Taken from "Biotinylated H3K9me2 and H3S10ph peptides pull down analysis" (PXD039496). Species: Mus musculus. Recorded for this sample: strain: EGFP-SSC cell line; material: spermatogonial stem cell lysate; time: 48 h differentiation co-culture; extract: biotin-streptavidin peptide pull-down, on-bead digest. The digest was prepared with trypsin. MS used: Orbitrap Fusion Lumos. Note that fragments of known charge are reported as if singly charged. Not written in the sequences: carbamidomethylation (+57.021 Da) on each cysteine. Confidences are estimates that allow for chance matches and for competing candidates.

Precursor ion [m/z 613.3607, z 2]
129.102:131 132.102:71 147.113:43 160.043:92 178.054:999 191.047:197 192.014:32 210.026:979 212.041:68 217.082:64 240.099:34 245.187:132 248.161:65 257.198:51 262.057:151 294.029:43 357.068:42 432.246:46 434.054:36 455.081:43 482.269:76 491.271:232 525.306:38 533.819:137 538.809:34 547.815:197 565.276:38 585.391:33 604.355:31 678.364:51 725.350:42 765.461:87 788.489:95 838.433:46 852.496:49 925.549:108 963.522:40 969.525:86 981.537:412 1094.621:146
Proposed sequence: KKPAGPSVSELI
Estimated confidence: high, 85%
Competing matches: none close
Mods: none | Calculated monoisotopic mass: 1224.7078 Da | Matched intensity: 31% | Protein match: Histone H1.1 (H1-1, P43275) | Location: 35-46 | Neutral mass: 1224.707 Da | Specificity: one end was not made by the enzyme | Stretches of unproven order: P3-V8
Marked peaks: 981.537 [b10]; 491.271 [b10^2]; 547.815 [b11^2]; 1094.621 [b11]; 245.187 [y2]; 765.461 [b8]; 969.525 [y10]; 482.269 [b10-H2O^2]; 132.102 [y1]; 257.198 [b2]; 852.496 [b9]; 963.522 [b10-H2O]; 538.809 [b11-H2O^2]; 604.355 [prec-H2O^2]